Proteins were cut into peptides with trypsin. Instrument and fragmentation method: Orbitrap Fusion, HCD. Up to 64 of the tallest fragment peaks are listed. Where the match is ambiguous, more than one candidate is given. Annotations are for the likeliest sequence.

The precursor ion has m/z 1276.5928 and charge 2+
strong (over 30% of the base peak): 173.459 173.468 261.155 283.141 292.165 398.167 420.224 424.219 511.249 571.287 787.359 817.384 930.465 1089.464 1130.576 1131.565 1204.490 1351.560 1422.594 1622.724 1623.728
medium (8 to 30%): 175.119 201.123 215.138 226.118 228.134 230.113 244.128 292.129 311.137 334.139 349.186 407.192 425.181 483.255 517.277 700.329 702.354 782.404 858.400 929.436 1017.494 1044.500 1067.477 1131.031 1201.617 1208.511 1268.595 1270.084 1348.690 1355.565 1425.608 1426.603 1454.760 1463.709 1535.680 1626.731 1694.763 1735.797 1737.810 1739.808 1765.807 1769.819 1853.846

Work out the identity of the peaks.
- 261.155: y2
- 424.219: y3
- 571.287: y4
- 700.329: y5
- 787.359: y6
- 858.400: y7
- 929.436: y8
- 1089.464: y9
- 1204.490: y10
- 1351.560: y11
- 1422.594: y12
- 1535.680: y13
- 1622.724: y14
- 1735.797: y15
- 1131.031: y20++
- 292.129: b3
- 420.224: b4
- 517.277: b5
- 702.354: b7
- 817.384: b8
- 930.465: b9
- 1017.494: b10
- 1130.576: b11
- 1201.617: b12
- 1348.690: b13
- 1463.709: b14
- 1623.728: b15
- 1765.807: b17
- 244.128: y2-NH3
- 407.192: y3-NH3
- 201.123: int IS
- 230.113: int AAS
- 283.141: int PGQ
- 292.165: int YK
- 311.137: int FY
- 334.139: int AFD
- 349.186: int GYK
- 398.167: int PGQD
- 425.181: int FYN
- 511.249: int PGQDI

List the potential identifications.
AGYKPGQDISIAFDC[Carbamidomethyl]AASEFYNK (99%)

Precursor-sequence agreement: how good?
+0.8 ppm, based on a calculated m/z of 1276.5917.

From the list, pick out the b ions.
b3, b4, b5, b7, b8, b9, b10, b11, b12, b13, b14, b15 and b17.

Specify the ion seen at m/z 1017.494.
You are looking at b10 at m/z 1017.494, which corresponds to the first 10 residues (AGYKPGQDIS), charge 1+.